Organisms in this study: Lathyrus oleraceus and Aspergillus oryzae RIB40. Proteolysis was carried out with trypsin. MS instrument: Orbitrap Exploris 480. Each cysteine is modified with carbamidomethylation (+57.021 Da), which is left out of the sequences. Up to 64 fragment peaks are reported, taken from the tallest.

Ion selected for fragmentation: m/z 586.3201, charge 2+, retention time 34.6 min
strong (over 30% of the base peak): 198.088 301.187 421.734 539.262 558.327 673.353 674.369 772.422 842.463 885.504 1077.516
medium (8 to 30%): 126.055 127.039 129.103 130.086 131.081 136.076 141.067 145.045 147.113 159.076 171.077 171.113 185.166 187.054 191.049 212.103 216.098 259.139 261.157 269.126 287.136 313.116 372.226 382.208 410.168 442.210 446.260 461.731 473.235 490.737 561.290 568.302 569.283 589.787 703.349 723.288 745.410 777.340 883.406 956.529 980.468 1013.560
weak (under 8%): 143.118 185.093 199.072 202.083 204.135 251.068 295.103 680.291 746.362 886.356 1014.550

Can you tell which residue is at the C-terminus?
K, that is, lysine.

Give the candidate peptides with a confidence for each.
GTGALVDPNTVK (0.99)

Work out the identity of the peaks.
129.103 is y1-H2O | 130.086 is y1-NH3 | 131.081 is a2 | 141.067 is b2-H2O | 147.113 is y1 | 159.076 is b2 | 198.088 is b3-H2O | 216.098 is b3 | 259.139 is a4 | 269.126 is b4-H2O | 287.136 is b4 | 382.208 is b5-H2O | 558.327 is y5 | 673.353 is y6 | 772.422 is y7 | 885.504 is y8 | 1013.560 is y10
Apparently also in the isolation window: ESNPALDEGLK, 2+, precursor 586.79. Ions: 446.260 is y4 | 561.290 is y5 | 674.369 is y6 | 745.410 is y7 | 842.463 is y8